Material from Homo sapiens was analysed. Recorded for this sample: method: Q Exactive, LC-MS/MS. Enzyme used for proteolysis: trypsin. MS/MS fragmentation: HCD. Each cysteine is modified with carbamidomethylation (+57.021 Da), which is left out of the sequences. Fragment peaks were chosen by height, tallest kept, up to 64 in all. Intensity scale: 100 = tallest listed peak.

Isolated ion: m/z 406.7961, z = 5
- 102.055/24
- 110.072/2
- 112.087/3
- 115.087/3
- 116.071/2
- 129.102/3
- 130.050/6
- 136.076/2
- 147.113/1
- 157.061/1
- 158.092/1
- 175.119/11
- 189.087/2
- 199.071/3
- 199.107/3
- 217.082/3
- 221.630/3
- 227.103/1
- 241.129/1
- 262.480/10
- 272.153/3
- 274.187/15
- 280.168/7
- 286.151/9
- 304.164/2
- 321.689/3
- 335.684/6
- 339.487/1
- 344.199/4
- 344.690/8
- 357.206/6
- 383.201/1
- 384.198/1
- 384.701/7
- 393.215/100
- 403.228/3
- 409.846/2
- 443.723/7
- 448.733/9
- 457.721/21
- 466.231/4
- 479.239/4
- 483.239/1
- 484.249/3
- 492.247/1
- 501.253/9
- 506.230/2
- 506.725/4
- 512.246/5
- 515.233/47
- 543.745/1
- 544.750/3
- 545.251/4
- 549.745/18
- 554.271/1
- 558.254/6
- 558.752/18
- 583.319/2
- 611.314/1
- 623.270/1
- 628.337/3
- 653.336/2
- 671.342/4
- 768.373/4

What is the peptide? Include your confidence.
REREVDEDSEPEREVR
Confidence: confident, 99%

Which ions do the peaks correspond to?
102.055 Imm-E, 112.087 Imm-R-NH3, 158.092 y1-NH3, 175.119 y1, 189.087 internal-SE-CO, 199.071 internal-SE-H2O, 199.107 internal-EP-CO, 217.082 internal-SE, 221.630 b3^2, 227.103 internal-EP, 262.480 y6^3, 274.187 y2, 280.168 y4^2, 286.151 b2, 335.684 b5^2, 344.690 y5^2, 383.201 internal-PER, 384.701 y6-NH3^2, 393.215 y6^2, 403.228 y3, 448.733 y7-H2O^2, 457.721 b7^2, 492.247 y8-H2O^2, 501.253 y8^2, 506.230 b8-H2O^2, 512.246 internal-EPER, 515.233 b8^2, 549.745 b9-H2O^2, 554.271 b4-NH3, 558.752 b9^2, 611.314 internal-PEREV, 623.270 b10^2, 653.336 b5-NH3, 671.342 y5-NH3

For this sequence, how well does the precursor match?
That is an error of -1.0 ppm, since the calculated m/z is 406.7965.

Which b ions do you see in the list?
b2, b3, b5, b7, b8, b9 and b10.

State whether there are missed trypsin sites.
3 in total, after R1, R3 and R13.

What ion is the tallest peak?
The peak at m/z 393.215 is y6^2: the last 6 residues (PEREVR), charge 2+.